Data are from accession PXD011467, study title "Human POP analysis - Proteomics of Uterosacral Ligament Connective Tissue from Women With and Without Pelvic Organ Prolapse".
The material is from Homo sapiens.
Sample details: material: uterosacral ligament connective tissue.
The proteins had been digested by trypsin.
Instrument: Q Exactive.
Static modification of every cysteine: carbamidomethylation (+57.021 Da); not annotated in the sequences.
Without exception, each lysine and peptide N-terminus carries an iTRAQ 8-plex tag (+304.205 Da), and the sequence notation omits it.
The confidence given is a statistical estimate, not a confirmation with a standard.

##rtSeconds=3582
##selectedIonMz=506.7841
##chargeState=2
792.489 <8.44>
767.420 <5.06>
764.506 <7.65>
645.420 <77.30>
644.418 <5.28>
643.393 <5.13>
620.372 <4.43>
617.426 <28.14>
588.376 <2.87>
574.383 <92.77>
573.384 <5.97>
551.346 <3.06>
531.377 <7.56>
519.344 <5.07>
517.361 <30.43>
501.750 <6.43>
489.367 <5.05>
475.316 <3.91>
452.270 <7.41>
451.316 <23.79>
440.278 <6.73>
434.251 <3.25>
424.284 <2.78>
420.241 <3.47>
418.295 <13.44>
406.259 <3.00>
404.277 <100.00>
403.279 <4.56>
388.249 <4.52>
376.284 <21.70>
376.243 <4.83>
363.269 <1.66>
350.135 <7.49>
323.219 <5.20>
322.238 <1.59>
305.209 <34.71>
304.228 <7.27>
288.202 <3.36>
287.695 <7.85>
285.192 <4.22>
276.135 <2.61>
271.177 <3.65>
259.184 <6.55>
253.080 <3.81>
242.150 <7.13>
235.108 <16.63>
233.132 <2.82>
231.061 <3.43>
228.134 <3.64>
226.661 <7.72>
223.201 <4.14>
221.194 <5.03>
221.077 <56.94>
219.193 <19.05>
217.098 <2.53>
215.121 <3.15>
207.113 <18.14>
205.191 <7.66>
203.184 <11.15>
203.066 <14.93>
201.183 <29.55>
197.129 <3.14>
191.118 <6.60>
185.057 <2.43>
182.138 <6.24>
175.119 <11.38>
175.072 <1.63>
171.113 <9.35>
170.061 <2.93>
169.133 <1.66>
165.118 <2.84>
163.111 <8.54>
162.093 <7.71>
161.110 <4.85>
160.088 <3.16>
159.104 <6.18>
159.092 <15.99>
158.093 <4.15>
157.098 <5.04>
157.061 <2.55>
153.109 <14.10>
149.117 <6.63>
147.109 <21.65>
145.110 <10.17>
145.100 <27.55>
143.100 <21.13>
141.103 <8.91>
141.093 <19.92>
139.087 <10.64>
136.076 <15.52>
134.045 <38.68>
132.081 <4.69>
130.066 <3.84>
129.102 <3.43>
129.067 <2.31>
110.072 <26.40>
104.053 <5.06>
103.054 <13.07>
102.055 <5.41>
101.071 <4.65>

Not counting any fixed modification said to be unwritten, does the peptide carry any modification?
None to report.

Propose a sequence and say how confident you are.
#1 VLGAFSD, 98%

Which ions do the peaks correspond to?
* 134.045 = y1
* 203.066 = y2-H2O
* 221.077 = y2
* 242.150 = int(LGA)
* 276.135 = int(GAF)
* 305.209 = cleaved tag
* 350.135 = y3-H2O
* 376.284 = a1
* 404.277 = b1
* 489.367 = a2
* 517.361 = b2
* 574.383 = b3
* 617.426 = a4
* 645.420 = b4
* 792.489 = b5

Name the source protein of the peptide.
Hemoglobin subunit delta (HBD, P02042), residues 68 to 74; number of other genes with the same peptide: 1.

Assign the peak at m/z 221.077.
m/z 221.077 represents y2, namely the last 2 residues (SD), charge 1+.